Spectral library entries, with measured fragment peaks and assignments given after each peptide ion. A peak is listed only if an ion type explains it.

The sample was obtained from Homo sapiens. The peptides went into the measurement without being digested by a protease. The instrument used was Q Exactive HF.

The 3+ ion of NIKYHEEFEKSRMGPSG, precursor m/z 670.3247
Masse 200.140 Int. 100 "a2"
Masse 228.135 Int. 14 "b2"
Masse 301.128 Int. 16 "internal YH"
Masse 457.722 Int. 10 "b7++"
Masse 548.268 Int. 12 "y10++"
Masse 594.615 Int. 12 "y15+++"
Masse 604.282 Int. 9 "y6"
Masse 632.309 Int. 11 "y16+++"
Masse 639.316 Int. 9 "b5-NH3"
Masse 656.350 Int. 12 "b5"
Masse 664.331 Int. 16 "parent-H2O+++"
Masse 664.654 Int. 32 "parent-NH3+++"
Masse 677.313 Int. 11 "y12++"
Masse 691.318 Int. 47 "y7"
Masse 745.844 Int. 58 "y13++"
Masse 781.382 Int. 9 "b12++"
Masse 785.382 Int. 10 "b6"
Masse 819.412 Int. 39 "y8"
Masse 827.368 Int. 73 "y14++"
Masse 882.895 Int. 12 "y15-NH3++"
Masse 891.410 Int. 96 "y15++"
Masse 948.453 Int. 31 "y9"
Masse 1095.529 Int. 21 "y10"
Masse 1224.578 Int. 20 "y11"
Masse 1353.593 Int. 23 "y12"
Reliability: 0.99

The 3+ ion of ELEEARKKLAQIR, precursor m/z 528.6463
Masse 175.118 Int. 9 "y1"
Masse 215.139 Int. 51 "a2"
Masse 225.127 Int. 9 "b2-H2O"
Masse 243.133 Int. 10 "b2"
Masse 354.168 Int. 5 "b3-H2O"
Masse 364.740 Int. 4 "y6++"
Masse 404.923 Int. 3 "y10+++"
Masse 416.259 Int. 8 "y3"
Masse 447.935 Int. 7 "y11+++"
Masse 483.771 Int. 17 "b8-H2O++"
Masse 485.632 Int. 8 "y12+++"
Masse 487.299 Int. 29 "y4"
Masse 522.641 Int. 100 "parent-H2O+++"
Masse 540.316 Int. 7 "b9-H2O++"
Masse 542.362 Int. 29 "y9++"
Masse 600.382 Int. 32 "y5"
Masse 606.881 Int. 38 "y10++"
Masse 662.392 Int. 15 "y11-H2O++"
Masse 662.897 Int. 15 "y11-NH3++"
Masse 671.401 Int. 100 "y11++"
Masse 727.943 Int. 15 "y12++"
Reliability: 0.99